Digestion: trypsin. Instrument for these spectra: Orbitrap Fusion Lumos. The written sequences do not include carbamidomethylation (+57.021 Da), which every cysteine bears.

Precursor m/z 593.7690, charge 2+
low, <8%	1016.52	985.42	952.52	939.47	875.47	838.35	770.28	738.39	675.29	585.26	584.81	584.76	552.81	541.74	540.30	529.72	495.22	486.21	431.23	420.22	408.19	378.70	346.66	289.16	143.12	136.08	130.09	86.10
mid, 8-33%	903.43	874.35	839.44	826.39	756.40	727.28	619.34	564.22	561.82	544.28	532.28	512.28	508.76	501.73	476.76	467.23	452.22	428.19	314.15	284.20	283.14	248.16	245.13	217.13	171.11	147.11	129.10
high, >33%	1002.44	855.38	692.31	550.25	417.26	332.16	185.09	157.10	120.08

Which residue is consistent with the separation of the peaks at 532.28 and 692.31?
The two peaks differ by 160.03; this matches cysteine (C) with carbamidomethylation, residue mass 160.03.

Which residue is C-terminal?
Lysine, symbol K.

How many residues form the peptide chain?
9 amino acid residues.

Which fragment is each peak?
{"147.11": "y1 +K", "417.26": "y3 +NR", "532.28": "y4 +D", "692.31": "y5 +C", "346.66": "y5²⁺", "855.38": "y6 +Y", "428.19": "y6²⁺", "1002.44": "y7 +F", "501.73": "y7²⁺", "550.25": "y8²⁺ +P", "185.09": "b2 +SP", "332.16": "b3 +F", "495.22": "b4 +Y", "770.28": "b6 +CD", "129.10": "y1-H2O", "130.09": "y1-NH3", "675.29": "y5-NH3", "838.35": "y6-NH3", "985.42": "y7-NH3", "541.74": "y8-NH3²⁺", "314.15": "b3-H2O", "157.10": "a2", "467.23": "a4", "584.76": "parent-H2O²⁺", "585.26": "parent-NH3²⁺", "217.13": "internal-PF-CO", "245.13": "internal-PF", "408.19": "internal-PFY", "120.08": "immonium F", "136.08": "immonium Y"}

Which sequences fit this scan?
SPFYCDNRK
Assignment confidence: secure
Probable second peptide in the scan: VALM[+15.9949]HSGNLTK [z=2] - b2 171.11, y2 248.16, b3 284.20, b4 431.23, y6 619.34, y7 756.40, b8 826.39, y8 903.43, b9 939.47, y9 1016.52